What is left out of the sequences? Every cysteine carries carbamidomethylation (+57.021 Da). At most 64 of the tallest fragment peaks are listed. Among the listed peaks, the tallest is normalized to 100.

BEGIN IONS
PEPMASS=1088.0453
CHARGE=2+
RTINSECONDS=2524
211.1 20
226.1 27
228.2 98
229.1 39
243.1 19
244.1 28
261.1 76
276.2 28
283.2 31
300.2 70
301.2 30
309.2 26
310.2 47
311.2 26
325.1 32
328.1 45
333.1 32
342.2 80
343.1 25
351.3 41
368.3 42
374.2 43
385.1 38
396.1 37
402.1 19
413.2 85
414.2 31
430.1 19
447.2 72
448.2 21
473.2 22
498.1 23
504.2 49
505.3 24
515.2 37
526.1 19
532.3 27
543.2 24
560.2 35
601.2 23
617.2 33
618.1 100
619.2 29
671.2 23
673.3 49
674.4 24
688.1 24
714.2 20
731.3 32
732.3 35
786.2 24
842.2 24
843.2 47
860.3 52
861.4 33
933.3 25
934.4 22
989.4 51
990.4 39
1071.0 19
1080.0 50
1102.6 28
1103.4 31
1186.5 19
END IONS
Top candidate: LNNAFQNGITLEEINGHYK
Est. probability: 99%
Runners-up: none
Chemical formula: C96H147N27O31 | Precursor error: +0.2 ppm | Explained intensity: 49% | Backbone bonds with an ion: 13 of 18 | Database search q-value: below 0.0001 | Protein: Uncharacterized protein YqaP (yqaP, P45913) | Position in protein: 134-152 | Organism: Bacillus subtilis | Neutral mass: 2174.076 Da | Residues the ladder does not order: L1-N2, N7-T10, Y18-K19
Assigned peaks:
b2-NH3: 211.1
b2: 228.2
y2: 310.2
b3-NH3: 325.1
b3: 342.2
b4-NH3: 396.1
b4: 413.2
b4 M+1: 414.2
y3-NH3: 430.1
y3: 447.2
y3 M+1: 448.2
y4: 504.2
a5: 532.3
b5-NH3: 543.2
b5: 560.2
y5-NH3: 601.2
y5: 618.1
y5 M+1: 619.2
b6-NH3: 671.2
b6: 688.1
y6: 731.3
b8-NH3: 842.2
y7: 860.3
y7 M+1: 861.4
y8: 989.4
y8 M+1: 990.4
y9: 1102.6
b11: 1186.5

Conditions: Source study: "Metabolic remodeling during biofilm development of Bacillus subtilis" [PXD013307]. Organism: Bacillus subtilis subsp. subtilis NCIB 3610 = ATCC 6051 = DSM 10. The sample: strain: NCIB 3610; material: pellicle biofilm cells; time: 28 h. The protease here was trypsin. Tandem mass spectra were obtained by HCD. Low-resolution MS/MS; allow 0.5 m/z on fragment masses.